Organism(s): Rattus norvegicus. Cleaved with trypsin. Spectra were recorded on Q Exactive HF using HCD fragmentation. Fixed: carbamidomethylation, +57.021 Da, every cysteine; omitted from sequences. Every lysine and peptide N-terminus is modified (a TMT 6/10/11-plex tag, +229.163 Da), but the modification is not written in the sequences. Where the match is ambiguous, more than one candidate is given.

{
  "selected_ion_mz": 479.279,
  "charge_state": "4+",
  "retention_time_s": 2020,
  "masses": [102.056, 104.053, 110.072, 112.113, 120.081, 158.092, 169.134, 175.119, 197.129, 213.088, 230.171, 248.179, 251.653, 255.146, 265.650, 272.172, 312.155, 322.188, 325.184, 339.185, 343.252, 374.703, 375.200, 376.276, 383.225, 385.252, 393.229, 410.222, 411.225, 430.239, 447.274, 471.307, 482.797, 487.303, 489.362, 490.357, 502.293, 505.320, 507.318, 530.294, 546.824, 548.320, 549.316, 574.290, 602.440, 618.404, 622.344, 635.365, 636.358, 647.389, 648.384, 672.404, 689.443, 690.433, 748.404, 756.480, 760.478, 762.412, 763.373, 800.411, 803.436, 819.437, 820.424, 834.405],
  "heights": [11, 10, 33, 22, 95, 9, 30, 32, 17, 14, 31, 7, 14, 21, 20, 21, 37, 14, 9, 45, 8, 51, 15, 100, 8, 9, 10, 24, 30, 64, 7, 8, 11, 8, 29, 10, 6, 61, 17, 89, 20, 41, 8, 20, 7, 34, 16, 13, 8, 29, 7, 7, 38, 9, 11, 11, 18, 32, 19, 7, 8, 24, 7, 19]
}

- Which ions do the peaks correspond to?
  - 104.053: immonium M
- 110.072: immonium H
- 230.171: whole tag
- 376.276: y(1)
- 447.274: b(6) 2+
- 471.307: b(2)
- 482.797: b(7) 2+
- 507.318: y(2)
- 546.824: b(8) 2+
- 622.344: y(3)
- 636.358: y(9) 2+
- 756.480: b(5)

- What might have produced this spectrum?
  QIATLHAQVTDMK
Conf.: 0.98
Probable co-eluting peptide: YHFAALEK (3+, m/z 479.62): y(2) 505.320, b(2) 530.294, y(3) 618.404, y(4) 689.443, b(4) 748.404, y(5) 760.478, b(5) 819.437